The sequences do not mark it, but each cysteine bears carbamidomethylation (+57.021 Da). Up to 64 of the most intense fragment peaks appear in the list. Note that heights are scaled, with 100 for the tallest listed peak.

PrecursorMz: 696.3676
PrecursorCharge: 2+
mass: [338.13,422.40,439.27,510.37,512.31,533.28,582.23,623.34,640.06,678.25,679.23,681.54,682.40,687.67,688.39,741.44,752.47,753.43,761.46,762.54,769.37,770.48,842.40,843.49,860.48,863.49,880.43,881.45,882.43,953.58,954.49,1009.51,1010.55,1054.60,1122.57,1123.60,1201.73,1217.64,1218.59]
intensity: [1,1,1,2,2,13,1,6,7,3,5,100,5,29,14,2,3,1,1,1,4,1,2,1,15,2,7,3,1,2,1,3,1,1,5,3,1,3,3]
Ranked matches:
1. (+26.02)-SRLEQEIATYR, good
Modifications: an acetaldehyde adduct on the N-terminus
Mass error: +0.1 ppm
Bond coverage: 9 of 10
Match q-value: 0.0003
Protein: Keratin, type I cytoskeletal 19 (KRT19, P08727)
Protein positions: 371-381
Organism: Homo sapiens
Observed mass: 1390.721 Da
Order not shown by the fragments: Q5-E6
Peak assignments:
y3: 439.27
y4: 510.37
b4: 512.31
y10^2+: 640.06
precursor-H2O^2+: 687.67
b6: 769.37
b6 13C: 770.48
y7: 880.43
y7 13C: 881.45
y8: 1009.51
y8 13C: 1010.55
b9: 1054.60
y9: 1122.57
y9 13C: 1123.60
b10: 1217.64

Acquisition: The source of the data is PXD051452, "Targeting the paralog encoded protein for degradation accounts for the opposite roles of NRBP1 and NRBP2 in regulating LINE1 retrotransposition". The sample comes from Homo sapiens. Experimental condition: strain: MCF-7; material: cells; extract: immunoprecipitate, in-gel trypsin digest. Peptides were produced with trypsin as the protease. Expect fragment mass errors of up to 0.5 m/z.